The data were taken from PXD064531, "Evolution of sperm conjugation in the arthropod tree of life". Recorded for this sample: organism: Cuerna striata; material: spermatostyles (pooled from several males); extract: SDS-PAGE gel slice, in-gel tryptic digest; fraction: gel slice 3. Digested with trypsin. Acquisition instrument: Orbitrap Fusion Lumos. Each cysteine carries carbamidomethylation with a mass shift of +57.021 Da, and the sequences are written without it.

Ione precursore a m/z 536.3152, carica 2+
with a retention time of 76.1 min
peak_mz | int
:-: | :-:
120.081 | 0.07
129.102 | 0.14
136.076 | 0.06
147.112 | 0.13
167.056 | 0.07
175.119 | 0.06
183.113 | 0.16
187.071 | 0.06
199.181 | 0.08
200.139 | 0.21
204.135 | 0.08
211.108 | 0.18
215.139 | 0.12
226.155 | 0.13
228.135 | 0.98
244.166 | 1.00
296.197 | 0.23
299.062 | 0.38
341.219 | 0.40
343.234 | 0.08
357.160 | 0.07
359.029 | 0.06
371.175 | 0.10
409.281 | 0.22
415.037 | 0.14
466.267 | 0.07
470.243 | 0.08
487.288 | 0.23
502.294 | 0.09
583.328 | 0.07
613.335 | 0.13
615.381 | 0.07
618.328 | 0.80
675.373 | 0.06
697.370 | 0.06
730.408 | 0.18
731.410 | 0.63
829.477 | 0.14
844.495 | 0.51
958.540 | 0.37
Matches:
#1 INLLMGSVPK [99%]
Modified residues: none; Formula: C48H86N12O13S; Monoisotopic mass: 1070.6158 Da; Mass error: +0.0 ppm; Bonds covered: 8 of 9; Source protein: ODAD1 central coiled coil region domain-containing protein (g.31973, A0A1B6H0E5); Position in protein: 271-280; Stretches of unproven order: G6-S7
Assignments:
| m/z | ion |
|---|---|
| 244.166 | y2 |
| 228.135 | b2 |
| 618.328 | y6 |
| 731.410 | y7 |
| 844.495 | y8 |
| 341.219 | b3 |
| 958.540 | y9 |
| 487.288 | y5 |
| 200.139 | a2 |
| 211.108 | b2-NH3 |
| 129.102 | y1-H2O |
| 147.112 | y1 |
| 226.155 | y2-H2O |
| 343.234 | y3 |